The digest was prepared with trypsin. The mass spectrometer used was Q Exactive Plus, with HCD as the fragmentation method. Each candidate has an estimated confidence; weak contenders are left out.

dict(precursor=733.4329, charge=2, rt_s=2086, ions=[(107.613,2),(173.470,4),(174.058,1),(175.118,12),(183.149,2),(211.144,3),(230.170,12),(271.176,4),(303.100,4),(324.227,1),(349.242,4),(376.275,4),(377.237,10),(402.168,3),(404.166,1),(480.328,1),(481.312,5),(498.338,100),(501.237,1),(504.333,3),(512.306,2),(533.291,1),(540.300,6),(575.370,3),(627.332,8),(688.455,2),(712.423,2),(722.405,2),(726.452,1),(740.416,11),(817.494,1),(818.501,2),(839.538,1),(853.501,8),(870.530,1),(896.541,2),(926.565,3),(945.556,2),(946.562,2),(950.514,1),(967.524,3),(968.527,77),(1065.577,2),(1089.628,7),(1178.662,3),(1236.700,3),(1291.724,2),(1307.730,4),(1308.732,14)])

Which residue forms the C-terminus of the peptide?
R = arginine.

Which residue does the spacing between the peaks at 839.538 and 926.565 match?
Subtraction gives 87.027, which matches the residue mass of serine (S) (87.032).

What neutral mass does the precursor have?
1464.851 Da, found by subtracting 1.00728 from the m/z and multiplying the difference by 2.

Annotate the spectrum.
175.118 (y1 +R), 498.338 (y4 +PIL), 726.452 (y6 +LD), 839.538 (y7 +L), 926.565 (y8 +S), 1089.628 (y9 +Y), 377.237 (b1 +[TMT6plex]-F), 540.300 (b2 +Y), 627.332 (b3 +S), 740.416 (b4 +L), 853.501 (b5 +L), 968.527 (b6 +D), 1065.577 (b7 +P), 1178.662 (b8 +I), 271.176 (y2-NH3), 480.328 (y4-H2O), 481.312 (y4-NH3), 722.405 (b4-H2O), 950.514 (b6-H2O), 349.242 (a1), 512.306 (a2), 712.423 (a4), 183.149 (internal-PI-CO), 211.144 (internal-PI), 324.227 (internal-PIL), 230.170 (whole tag)

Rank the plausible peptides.
[TMT6plex]-FYSLLDPILR
Certainty: 99%
Alternative assignments: none

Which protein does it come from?
Methyltransferase domain-containing protein (CTHT_0030420, G0S3S1, Chaetomium thermophilum), residues 206 to 215.